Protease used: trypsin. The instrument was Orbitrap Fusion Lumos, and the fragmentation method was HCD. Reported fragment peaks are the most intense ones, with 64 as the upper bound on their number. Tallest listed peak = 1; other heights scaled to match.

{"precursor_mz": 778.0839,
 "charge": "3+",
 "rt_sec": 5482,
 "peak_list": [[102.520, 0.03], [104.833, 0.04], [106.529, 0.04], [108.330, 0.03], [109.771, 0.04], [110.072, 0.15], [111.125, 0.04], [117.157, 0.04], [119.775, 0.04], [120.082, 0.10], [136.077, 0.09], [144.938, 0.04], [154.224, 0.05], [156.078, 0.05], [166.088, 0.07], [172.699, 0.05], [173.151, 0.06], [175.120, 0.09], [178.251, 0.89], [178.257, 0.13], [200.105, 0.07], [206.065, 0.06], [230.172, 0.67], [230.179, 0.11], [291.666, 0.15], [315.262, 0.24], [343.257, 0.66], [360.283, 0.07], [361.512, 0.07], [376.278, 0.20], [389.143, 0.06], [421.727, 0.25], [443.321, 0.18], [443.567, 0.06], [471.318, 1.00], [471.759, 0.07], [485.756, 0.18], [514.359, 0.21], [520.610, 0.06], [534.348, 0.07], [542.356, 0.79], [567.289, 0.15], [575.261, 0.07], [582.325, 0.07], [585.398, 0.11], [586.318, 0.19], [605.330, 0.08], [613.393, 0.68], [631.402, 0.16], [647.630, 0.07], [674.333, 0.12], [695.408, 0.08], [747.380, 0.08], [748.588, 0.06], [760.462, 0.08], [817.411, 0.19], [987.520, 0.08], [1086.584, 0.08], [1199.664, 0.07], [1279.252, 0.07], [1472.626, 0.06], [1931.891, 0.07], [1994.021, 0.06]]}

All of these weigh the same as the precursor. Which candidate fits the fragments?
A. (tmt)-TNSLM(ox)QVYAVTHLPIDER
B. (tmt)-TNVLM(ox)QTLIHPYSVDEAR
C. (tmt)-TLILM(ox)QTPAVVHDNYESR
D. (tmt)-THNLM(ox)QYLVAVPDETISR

Answer: D

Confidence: high, 99%
Interpreted peaks: 110.072 = imm. H | 136.077 = imm. Y | 175.120 = y1+ | 230.172 = whole tag | 291.666 = b3++ | 421.727 = b5++ | 485.756 = b6++ | 567.289 = b7++ | 582.325 = b3+ | 605.330 = y5+ | 695.408 = b4+ | 817.411 = y7+ | 987.520 = y9+ | 1086.584 = y10+ | 1199.664 = y11+